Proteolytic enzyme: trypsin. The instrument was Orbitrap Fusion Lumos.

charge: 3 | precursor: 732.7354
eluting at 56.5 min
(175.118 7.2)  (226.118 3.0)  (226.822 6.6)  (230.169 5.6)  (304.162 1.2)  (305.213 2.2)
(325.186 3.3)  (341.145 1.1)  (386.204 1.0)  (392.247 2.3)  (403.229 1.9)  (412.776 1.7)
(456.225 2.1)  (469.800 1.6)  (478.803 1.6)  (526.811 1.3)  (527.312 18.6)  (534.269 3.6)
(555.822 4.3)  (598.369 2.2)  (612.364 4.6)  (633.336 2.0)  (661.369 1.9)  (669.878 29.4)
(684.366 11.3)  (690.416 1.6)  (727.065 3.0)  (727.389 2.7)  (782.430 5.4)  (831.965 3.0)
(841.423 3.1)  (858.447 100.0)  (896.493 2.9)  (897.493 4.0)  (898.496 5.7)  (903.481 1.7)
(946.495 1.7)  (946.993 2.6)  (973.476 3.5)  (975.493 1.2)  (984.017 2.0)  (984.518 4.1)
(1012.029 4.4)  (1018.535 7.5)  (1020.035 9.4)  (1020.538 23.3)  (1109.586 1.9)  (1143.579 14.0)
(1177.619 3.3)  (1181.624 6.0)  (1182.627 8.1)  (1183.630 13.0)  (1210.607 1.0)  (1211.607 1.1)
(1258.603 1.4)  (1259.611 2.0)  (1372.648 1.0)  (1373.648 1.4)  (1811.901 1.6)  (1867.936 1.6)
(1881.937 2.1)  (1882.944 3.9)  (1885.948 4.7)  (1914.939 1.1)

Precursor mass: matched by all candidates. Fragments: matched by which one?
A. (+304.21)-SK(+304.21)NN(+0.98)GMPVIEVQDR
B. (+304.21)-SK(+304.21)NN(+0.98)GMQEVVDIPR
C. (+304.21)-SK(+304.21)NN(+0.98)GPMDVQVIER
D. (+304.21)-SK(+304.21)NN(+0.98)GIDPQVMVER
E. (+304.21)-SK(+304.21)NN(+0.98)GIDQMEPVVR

D, namely (+304.21)-SK(+304.21)NN(+0.98)GIDPQVMVER. The counts of b and y ions that match are 10 for A, 9 for B, 12 for C, 20 for D and 13 for E.

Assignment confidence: high
Peak identities:
mz,ion
175.118,y1
304.162,y2
403.229,y3
534.269,y4
633.336,y5
858.447,y7
973.476,y8
1143.579,y10
1258.603,y11
1372.648,y12
392.247,b1
412.776,b2++
469.800,b3++
527.312,b4++
555.822,b5++
612.364,b6++
669.878,b7++
782.430,b9++
831.965,b10++
897.493,b11++
386.204,y3-NH3
841.423,y7-NH3
661.369,b7-NH3++
727.065,precursor-NH3+++
226.118,int(PQ)
325.186,int(PQV)
341.145,int(DPQ)
456.225,int(PQVM)
305.213,intact tag
1259.611,y11 iso1
1373.648,y12 iso1